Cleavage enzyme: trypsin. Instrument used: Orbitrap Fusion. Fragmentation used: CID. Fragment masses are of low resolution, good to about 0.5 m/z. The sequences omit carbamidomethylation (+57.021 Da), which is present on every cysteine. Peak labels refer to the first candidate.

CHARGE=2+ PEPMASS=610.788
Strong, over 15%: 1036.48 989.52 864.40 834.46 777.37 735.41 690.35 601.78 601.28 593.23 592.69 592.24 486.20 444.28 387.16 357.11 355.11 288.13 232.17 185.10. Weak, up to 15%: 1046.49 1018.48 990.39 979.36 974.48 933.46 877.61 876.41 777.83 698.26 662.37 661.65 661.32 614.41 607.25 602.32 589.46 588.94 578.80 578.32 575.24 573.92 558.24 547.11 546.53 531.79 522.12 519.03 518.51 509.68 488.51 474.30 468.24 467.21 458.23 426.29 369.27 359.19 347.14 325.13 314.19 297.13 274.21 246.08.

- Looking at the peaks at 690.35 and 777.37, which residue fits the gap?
  A gap of 87.02 fits serine (S), residue mass 87.03.

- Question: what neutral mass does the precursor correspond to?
  1219.561 Da, where the mass equals 2 times (m/z − 1.00728).

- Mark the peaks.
  m/z 274.21: y2
m/z 474.30: y4
m/z 589.46: y5
m/z 690.35: y6
m/z 777.37: y7
m/z 864.40: y8
m/z 979.36: y9
m/z 1036.48: y10
m/z 575.24: y11²⁺
m/z 185.10: b2
m/z 357.11: b4
m/z 444.28: b5
m/z 876.41: b9
m/z 1046.49: b11
m/z 426.29: b5-H2O
m/z 614.41: b7-H2O
m/z 601.78: precursor-H2O²⁺

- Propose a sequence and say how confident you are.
  1) AIGDSSTDEAVR - 99%

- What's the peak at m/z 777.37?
  Peak at m/z 777.37, assigned y7: the last 7 residues (STDEAVR), charge 1+.

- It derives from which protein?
  Cytochrome b561 domain-containing protein (AB1Y20_022502, A0AB34JJ12), residues 216 to 227.

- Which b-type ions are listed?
  b2, b4, b5, b9 and b11.

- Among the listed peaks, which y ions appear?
  y2, y4, y5, y6, y7, y8, y9, y10 and y11.